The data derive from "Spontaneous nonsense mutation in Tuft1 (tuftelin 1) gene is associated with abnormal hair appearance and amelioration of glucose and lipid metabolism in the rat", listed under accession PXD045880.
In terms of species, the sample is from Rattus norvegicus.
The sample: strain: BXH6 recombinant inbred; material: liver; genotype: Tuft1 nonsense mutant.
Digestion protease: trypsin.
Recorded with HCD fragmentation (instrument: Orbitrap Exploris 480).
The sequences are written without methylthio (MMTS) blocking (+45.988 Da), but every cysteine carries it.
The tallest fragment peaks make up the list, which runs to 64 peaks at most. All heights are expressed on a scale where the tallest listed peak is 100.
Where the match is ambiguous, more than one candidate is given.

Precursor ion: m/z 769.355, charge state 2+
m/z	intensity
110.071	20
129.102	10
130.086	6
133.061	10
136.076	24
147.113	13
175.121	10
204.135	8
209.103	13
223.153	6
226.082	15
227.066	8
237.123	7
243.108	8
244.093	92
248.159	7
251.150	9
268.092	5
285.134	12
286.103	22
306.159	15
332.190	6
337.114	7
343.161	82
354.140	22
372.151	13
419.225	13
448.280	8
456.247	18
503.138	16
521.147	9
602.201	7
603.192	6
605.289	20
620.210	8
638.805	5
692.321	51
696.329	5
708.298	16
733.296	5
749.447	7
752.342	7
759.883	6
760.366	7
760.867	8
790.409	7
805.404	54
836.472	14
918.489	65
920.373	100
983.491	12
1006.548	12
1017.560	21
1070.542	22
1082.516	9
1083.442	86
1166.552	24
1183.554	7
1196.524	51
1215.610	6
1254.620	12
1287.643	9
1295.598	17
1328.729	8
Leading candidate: ENQCVIISGESGAGK (confidence 99%)
Modified residues: only the fixed ones; Molecular formula: C61H104N18O24S2; Theoretical neutral mass: 1536.6912 Da; Matched intensity: 41%; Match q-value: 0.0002; Neutral mass: 1536.695 Da; Stretches of unproven order: E1-N2, G9-E10, G12-A13
Labelled peaks:
110.071	20	unknown
129.102	10	y1-H2O
130.086	6	y1-NH3
133.061	10	unknown
136.076	24	unknown
147.113	13	y1
175.121	10	unknown
204.135	8	y2
209.103	13	unknown
223.153	6	unknown
226.082	15	b2-H2O
227.066	8	b2-NH3
237.123	7	unknown
243.108	8	internal NQ
244.093	92	b2
248.159	7	unknown
251.150	9	unknown
268.092	5	unknown
285.134	12	unknown
286.103	22	unknown
306.159	15	unknown
332.190	6	y4
337.114	7	unknown
343.161	82	unknown
354.140	22	b3-H2O
372.151	13	b3
419.225	13	y5
448.280	8	unknown
456.247	18	unknown
503.138	16	b4-H2O
521.147	9	b4
602.201	7	b5-H2O
603.192	6	b5-NH3
605.289	20	y7
620.210	8	unknown
638.805	5	y13-H2O++
692.321	51	y8
696.329	5	unknown
708.298	16	unknown
733.296	5	b6
749.447	7	unknown
752.342	7	unknown
759.883	6	unknown
760.366	7	unknown
760.867	8	unknown
790.409	7	unknown
805.404	54	y9
836.472	14	unknown
918.489	65	y10
920.373	100	unknown
983.491	12	unknown
1006.548	12	unknown
1017.560	21	y11
1070.542	22	unknown
1082.516	9	unknown
1083.442	86	unknown
1166.552	24	y12
1183.554	7	unknown
1196.524	51	unknown
1215.610	6	unknown
1254.620	12	unknown
1287.643	9	unknown
1295.598	17	unknown
1328.729	8	unknown